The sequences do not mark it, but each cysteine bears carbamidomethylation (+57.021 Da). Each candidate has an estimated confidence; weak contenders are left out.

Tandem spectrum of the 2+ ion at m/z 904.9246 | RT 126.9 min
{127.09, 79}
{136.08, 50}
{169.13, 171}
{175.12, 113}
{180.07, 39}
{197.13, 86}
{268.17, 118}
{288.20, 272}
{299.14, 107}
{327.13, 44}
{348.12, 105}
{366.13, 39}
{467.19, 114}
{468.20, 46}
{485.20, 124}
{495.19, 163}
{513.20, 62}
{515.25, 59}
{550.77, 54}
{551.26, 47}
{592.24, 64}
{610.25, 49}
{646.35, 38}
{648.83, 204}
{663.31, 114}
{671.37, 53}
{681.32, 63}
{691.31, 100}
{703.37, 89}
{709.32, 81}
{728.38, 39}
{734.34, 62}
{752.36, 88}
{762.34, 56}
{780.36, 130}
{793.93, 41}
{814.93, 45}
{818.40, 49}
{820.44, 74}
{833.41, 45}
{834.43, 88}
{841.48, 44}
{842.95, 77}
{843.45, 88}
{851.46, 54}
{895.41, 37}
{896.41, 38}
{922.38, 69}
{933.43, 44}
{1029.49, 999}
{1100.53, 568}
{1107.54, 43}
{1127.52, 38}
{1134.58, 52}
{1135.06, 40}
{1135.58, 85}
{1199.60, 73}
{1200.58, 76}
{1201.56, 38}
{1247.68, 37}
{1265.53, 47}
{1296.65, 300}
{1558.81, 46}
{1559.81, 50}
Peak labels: no assignments
ID: not identified

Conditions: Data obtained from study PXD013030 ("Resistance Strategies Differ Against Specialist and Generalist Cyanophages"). Sample conditions: organism: Synechococcus; treatment: cyanophage infection. Proteolytic enzyme: trypsin. Peptides were fragmented with HCD and the spectra were recorded on Q Exactive.